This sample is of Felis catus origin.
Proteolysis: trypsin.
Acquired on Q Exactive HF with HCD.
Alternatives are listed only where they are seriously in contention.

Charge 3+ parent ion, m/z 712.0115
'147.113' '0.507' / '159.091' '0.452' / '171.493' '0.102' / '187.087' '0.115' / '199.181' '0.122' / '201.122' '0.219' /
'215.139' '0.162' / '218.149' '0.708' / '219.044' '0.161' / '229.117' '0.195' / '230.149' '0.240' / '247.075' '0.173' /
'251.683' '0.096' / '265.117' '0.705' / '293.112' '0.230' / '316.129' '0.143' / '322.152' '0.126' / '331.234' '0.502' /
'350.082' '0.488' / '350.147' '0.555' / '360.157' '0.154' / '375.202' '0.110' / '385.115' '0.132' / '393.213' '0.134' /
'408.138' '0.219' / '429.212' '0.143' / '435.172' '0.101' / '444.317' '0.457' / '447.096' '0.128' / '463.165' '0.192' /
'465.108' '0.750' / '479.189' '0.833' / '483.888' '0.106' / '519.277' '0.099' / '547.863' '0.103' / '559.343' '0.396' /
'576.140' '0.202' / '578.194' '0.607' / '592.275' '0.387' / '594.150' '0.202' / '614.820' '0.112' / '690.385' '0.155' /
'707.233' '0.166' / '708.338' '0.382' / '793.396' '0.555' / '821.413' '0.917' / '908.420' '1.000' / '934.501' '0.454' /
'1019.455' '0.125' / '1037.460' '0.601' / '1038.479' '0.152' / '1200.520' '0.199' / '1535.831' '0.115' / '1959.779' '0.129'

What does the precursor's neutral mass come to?
2133.013 Da, from (m/z − 1.00728) × 3.

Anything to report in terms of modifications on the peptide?
Negative.

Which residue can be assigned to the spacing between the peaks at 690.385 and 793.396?
A residue mass of 103.009, that of cysteine (C), matches the observed gap of 103.011.

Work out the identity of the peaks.
y1 (147.11), imm. W (159.09), y2-NH3 (201.12), y2 (218.15), internal-DC (219.04), internal-DL (229.12), b2 (230.15), internal-MD (247.08), internal-YE-CO (265.12), internal-YE (293.11), internal-WE (316.13), internal-YW-CO (322.15), y3 (331.23), internal-DCM (350.08), internal-YW (350.15), internal-MDL (360.16), b3-H2O (375.20), b3 (393.21), internal-YED (408.14), internal-WEL (429.21), y4 (444.32), internal-CMDL (463.17), internal-DCMD (465.11), internal-YWE (479.19), internal-ELIY (519.28), y5 (559.34), internal-YWEL (592.28), y6 (690.39), b5 (708.34), y7 (793.40), b6 (821.41), y8 (908.42), b7 (934.50), y9-H2O (1019.46), y9 (1037.46), y10 (1200.52)

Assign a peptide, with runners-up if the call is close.
TKYWELIYEDCMDLIAK - firm

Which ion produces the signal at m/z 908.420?
The peak at m/z 908.420 comes from y8, that is, the last 8 residues (DCMDLIAK), charge 1+.

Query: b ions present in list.
b2, b3, b5, b6 and b7.

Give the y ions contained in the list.
y1, y2, y3, y4, y5, y6, y7, y8, y9 and y10.

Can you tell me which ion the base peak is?
For m/z 908.420, the assignment is y8: the last 8 residues (DCMDLIAK), charge 1+.